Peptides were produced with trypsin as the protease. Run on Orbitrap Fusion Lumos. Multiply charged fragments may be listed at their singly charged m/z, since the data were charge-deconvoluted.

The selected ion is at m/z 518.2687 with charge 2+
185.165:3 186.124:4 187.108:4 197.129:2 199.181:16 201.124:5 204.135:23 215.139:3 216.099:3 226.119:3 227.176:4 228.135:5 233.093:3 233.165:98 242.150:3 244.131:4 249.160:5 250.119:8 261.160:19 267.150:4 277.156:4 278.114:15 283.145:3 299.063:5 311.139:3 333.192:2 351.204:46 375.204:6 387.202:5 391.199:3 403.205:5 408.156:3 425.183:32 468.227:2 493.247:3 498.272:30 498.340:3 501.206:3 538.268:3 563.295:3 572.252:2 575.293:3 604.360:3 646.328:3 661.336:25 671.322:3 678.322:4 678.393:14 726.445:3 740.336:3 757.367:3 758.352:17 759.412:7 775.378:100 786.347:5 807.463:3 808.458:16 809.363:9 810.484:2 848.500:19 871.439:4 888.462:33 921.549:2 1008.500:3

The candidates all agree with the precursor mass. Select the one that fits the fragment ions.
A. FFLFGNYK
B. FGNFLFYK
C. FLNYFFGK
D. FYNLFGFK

Choice C, FLNYFFGK. A count of matched b and y ions gives 1 for A, 1 for B, 9 for C and 6 for D.

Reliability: 0.99
Peaks accounted for: 204.135 -> y(2); 351.204 -> y(3); 498.272 -> y(4); 661.336 -> y(5); 775.378 -> y(6); 888.462 -> y(7); 261.160 -> b(2); 375.204 -> b(3); 538.268 -> b(4); 186.124 -> y(2)-H2O; 187.108 -> y(2)-NH3; 333.192 -> y(3)-H2O; 758.352 -> y(6)-NH3; 871.439 -> y(7)-NH3; 233.165 -> a(2); 228.135 -> int. LN; 250.119 -> int. NY-CO; 278.114 -> int. NY; 283.145 -> int. YF-CO; 311.139 -> int. YF; 391.199 -> int. LNY; 425.183 -> int. NYF; 572.252 -> int. NYFF